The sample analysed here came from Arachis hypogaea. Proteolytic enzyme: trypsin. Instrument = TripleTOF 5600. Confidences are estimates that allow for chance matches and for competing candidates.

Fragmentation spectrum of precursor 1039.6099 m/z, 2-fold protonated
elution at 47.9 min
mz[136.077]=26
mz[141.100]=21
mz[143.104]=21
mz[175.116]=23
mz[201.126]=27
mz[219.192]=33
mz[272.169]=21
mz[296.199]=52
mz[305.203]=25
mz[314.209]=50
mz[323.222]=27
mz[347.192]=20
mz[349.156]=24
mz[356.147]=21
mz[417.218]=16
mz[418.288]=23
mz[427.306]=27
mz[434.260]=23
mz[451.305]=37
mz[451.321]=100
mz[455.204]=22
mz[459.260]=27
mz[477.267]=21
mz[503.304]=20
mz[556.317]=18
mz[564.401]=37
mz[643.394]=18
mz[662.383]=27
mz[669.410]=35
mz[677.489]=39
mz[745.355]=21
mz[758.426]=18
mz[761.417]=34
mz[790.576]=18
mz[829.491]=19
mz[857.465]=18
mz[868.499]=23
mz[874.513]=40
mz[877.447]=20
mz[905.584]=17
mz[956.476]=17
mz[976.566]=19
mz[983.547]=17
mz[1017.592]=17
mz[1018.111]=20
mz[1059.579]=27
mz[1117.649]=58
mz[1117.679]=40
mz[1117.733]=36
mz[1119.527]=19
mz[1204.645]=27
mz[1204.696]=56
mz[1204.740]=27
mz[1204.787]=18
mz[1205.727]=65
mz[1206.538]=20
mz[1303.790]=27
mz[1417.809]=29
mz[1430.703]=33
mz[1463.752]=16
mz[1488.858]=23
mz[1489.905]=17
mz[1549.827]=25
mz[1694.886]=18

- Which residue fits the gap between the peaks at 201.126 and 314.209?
  A gap of 113.083 fits leucine or isoleucine (L/I), residue mass 113.084.

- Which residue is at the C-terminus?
  Lysine, i.e. K.

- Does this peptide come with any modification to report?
  Yes. Reportable: an iTRAQ 8-plex tag on K16.

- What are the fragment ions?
  451.321 -> y1 +K(itraq8); 564.401 -> y2 +L; 677.489 -> y3 +L; 790.576 -> y4 +I; 905.584 -> y5 +D; 1117.679 -> y7 +PD; 1204.696 -> y8 +S; 1303.790 -> y9 +V; 1417.809 -> y10 +N; 1488.858 -> y11 +A; 201.126 -> b2 +IS; 314.209 -> b3 +L; 874.513 -> b8; 296.199 -> b3-18; 643.394 -> b6-18; 857.465 -> b8-17; 136.077 -> Imm-Y

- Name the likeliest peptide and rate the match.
  ISLLYANVSPDDILLK(itraq8), 98%

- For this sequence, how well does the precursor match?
  The calculated value is m/z 1039.6062, and the resulting error is +3.6 ppm.